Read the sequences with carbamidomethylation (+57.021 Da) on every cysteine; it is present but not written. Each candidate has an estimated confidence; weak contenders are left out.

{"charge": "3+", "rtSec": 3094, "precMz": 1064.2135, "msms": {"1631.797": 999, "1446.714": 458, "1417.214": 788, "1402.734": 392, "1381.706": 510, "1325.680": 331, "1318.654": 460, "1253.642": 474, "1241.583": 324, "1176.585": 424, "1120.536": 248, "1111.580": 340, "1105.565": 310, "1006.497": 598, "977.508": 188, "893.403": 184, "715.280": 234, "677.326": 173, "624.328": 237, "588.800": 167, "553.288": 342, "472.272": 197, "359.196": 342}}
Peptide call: (fo)-LRYTDESLVAAAQLSYQYISDRFLPDK - moderate, 70%; or LRYT(fo)DESLVAAAQLSYQYISDRFLPDK - very low, 15%
The doubt is over which residue is modified.
Source protein: Chaperone protein ClpC1, chloroplastic (CLPC1, Q9FI56)
Protein positions: 458-484
Taxon: Arabidopsis thaliana
Explained peaks for the leading candidate: 359.196 = y3, 472.272 = y4, 553.288 = b9++, 588.800 = b10++, 624.328 = b11++, 677.326 = b5, 893.403 = b7, 977.508 = y8, 1006.497 = b8, 1105.565 = b9, 1176.585 = b10, 1253.642 = y10, 1318.654 = b12, 1381.706 = y11, 1446.714 = b13, 1631.797 = y13

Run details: The sample analysed here came from Arabidopsis thaliana. The sample: material: rosette leaf, StrepTactin affinity eluate. Digestion of the proteins employed trypsin. The peptides were measured on Q Exactive.